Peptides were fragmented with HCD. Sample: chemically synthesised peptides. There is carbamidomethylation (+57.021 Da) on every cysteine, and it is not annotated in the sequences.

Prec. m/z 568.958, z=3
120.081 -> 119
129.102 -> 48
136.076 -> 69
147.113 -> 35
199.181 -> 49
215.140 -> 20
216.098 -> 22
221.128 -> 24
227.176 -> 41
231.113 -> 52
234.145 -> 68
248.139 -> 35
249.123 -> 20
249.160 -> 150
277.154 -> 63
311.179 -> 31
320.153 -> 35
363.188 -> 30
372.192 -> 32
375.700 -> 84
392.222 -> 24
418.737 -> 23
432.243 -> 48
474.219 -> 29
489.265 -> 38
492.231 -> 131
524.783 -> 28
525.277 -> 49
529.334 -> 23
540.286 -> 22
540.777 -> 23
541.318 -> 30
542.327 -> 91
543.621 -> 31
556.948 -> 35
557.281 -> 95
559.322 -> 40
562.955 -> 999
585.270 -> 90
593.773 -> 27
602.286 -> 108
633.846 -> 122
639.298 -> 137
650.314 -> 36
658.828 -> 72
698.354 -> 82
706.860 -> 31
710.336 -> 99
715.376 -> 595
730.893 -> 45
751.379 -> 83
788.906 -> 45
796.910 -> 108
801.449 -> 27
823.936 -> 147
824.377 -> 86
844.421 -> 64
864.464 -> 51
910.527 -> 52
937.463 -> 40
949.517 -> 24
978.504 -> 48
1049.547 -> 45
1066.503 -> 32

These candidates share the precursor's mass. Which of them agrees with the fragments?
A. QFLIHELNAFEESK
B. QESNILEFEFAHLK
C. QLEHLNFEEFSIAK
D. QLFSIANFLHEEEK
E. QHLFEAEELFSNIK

A. b and y ions matched to peaks: 14 for A, 2 for B, 2 for C, 3 for D and 2 for E.

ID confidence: high, 99%
Peak identities:
y1: 147.113
y2: 234.145
y3: 363.188
y4: 492.231
y5: 639.298
y5(2+): 320.153
y6: 710.336
y7: 824.377
y8: 937.463
y9: 1066.503
y10(2+): 602.286
y11(2+): 658.828
y12(2+): 715.376
y13(2+): 788.906
y1-18: 129.102
y4-18: 474.219
y10-17(2+): 593.773
y11-17(2+): 650.314
y12-17(2+): 706.860
b3-17: 372.192
b5-18(2+): 311.179
b6-17: 751.379
b6-18(2+): 375.700
b7-17: 864.464
b7-18(2+): 432.243
b8-17: 978.504
b8-18(2+): 489.265
b9-17: 1049.547
b9-18(2+): 524.783
b9-17(2+): 525.277
a2: 248.139
parent-18(3+): 562.955
int LI-28: 199.181
int LI: 227.176
F immonium: 120.081